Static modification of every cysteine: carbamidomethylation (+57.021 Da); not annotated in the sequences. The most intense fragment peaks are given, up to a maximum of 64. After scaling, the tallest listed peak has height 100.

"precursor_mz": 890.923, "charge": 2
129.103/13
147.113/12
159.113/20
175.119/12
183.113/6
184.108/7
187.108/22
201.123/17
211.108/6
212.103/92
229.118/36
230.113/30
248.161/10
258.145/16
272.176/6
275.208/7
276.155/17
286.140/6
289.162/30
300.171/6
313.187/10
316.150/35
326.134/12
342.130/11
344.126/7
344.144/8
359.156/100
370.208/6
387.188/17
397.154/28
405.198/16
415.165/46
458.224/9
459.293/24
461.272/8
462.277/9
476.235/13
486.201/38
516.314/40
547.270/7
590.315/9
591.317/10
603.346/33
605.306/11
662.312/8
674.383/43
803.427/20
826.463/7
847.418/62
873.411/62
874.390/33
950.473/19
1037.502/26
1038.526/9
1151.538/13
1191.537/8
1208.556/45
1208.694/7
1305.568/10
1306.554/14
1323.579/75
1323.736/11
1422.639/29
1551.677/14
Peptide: (carb)-SVEVDGNSFEASGPSKK (99%)
Calculated monoisotopic mass: 1779.8275 Da
Organism: Homo sapiens
Neutral mass: 1779.831 Da
What each peak is:
129.103/13 <y1-H2O+>
147.113/12 <y1+>
159.113/20 <unassigned>
175.119/12 <unassigned>
183.113/6 <unassigned>
184.108/7 <unassigned>
187.108/22 <unassigned>
201.123/17 <unassigned>
211.108/6 <unassigned>
212.103/92 <b2-H2O+>
229.118/36 <unassigned>
230.113/30 <b2+>
248.161/10 <unassigned>
258.145/16 <unassigned>
272.176/6 <unassigned>
275.208/7 <y2+>
276.155/17 <unassigned>
286.140/6 <unassigned>
289.162/30 <unassigned>
300.171/6 <unassigned>
313.187/10 <internal-PSK>
316.150/35 <unassigned>
326.134/12 <internal-EVD-H2O>
342.130/11 <unassigned>
344.126/7 <unassigned>
344.144/8 <internal-EVD>
359.156/100 <b3+>
370.208/6 <internal-GPSK>
387.188/17 <unassigned>
397.154/28 <unassigned>
405.198/16 <unassigned>
415.165/46 <unassigned>
458.224/9 <b4+>
459.293/24 <y4+>
461.272/8 <unassigned>
462.277/9 <unassigned>
476.235/13 <unassigned>
486.201/38 <unassigned>
516.314/40 <y5+>
547.270/7 <unassigned>
590.315/9 <unassigned>
591.317/10 <unassigned>
603.346/33 <y6+>
605.306/11 <unassigned>
662.312/8 <y13++>
674.383/43 <y7+>
803.427/20 <y8+>
826.463/7 <unassigned>
847.418/62 <unassigned>
873.411/62 <unassigned>
874.390/33 <unassigned>
950.473/19 <unassigned>
1037.502/26 <unassigned>
1038.526/9 <unassigned>
1151.538/13 <unassigned>
1191.537/8 <unassigned>
1208.556/45 <unassigned>
1208.694/7 <unassigned>
1305.568/10 <unassigned>
1306.554/14 <unassigned>
1323.579/75 <unassigned>
1323.736/11 <unassigned>
1422.639/29 <unassigned>
1551.677/14 <unassigned>

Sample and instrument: The sample under study is from Homo sapiens. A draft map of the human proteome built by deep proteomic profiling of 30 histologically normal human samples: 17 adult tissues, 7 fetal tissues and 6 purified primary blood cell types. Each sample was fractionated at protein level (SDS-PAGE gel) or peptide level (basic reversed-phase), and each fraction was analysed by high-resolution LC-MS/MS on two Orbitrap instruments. Conditions of this sample: clinical group: histologically normal; time: adult; material: CD4+ T cells; extract: basic reversed-phase peptide fractionation; method: basic reversed-phase fractionation, LTQ Orbitrap Elite; fraction: 12. Fragmentation was done with HCD.